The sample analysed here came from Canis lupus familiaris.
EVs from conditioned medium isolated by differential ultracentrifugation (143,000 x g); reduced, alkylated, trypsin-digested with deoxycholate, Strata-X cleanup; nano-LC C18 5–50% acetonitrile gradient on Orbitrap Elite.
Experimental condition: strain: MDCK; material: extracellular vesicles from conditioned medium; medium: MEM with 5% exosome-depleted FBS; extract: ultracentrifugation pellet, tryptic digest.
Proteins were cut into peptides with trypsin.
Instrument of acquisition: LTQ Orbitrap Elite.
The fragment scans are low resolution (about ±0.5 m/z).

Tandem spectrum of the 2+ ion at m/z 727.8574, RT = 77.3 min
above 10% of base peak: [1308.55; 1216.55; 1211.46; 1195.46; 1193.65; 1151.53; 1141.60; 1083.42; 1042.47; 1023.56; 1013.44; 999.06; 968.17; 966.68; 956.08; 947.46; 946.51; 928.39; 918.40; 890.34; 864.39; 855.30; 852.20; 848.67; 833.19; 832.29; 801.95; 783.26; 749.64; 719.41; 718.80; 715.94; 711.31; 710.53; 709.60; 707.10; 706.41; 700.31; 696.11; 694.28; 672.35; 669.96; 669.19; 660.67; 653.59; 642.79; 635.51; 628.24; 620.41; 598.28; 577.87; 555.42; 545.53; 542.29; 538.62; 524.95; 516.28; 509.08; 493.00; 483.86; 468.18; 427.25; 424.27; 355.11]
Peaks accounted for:
555.42: y5
669.19: y6 +N
783.26: y7 +N
946.51: y8 +Y
1083.42: y9 +H
542.29: y9^2+
577.87: y10^2+ +A
635.51: y11^2+ +D
509.08: b5
672.35: b6 +Y
1013.44: b9 +NNL
1211.46: b11 +PT
1308.55: b12 +P
928.39: y8-H2O
355.11: b4-NH3
718.80: precursor-H2O^2+
947.46: y8 13C
Assignment: GQDAHYNNLPTPK, probability 0.99
Precursor mass error: +3.6 ppm; Bond coverage: 10 of 12; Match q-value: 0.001; Taxon: Canis lupus; Termini: one end was not made by the enzyme; Stretches of unproven order: G1-Q2, P10-T11